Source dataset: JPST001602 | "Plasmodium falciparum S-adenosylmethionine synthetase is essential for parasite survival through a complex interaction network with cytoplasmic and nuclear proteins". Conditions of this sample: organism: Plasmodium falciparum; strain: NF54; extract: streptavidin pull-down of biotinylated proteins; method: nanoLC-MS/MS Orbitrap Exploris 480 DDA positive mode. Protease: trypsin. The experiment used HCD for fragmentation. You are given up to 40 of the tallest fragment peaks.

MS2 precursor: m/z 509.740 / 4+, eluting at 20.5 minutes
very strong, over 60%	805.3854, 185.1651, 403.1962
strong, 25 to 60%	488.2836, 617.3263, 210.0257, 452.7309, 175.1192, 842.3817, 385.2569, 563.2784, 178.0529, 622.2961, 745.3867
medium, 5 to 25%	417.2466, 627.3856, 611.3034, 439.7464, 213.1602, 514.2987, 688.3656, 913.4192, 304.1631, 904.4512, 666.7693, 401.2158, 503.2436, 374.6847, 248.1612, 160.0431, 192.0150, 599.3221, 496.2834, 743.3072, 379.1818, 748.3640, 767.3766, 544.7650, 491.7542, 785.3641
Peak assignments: {"175.1192": "y1", "304.1631": "y2", "401.2158": "y3", "544.7650": "y9++", "622.2961": "b5", "785.3641": "b6"}
Match: ENQHIYYDTDLDKPER, probability 90%
PTMs: none; Calculated monoisotopic mass: 2034.9283 Da; Matched intensity: 11%; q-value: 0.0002; Order taken from the database: E1-I5, D8-K13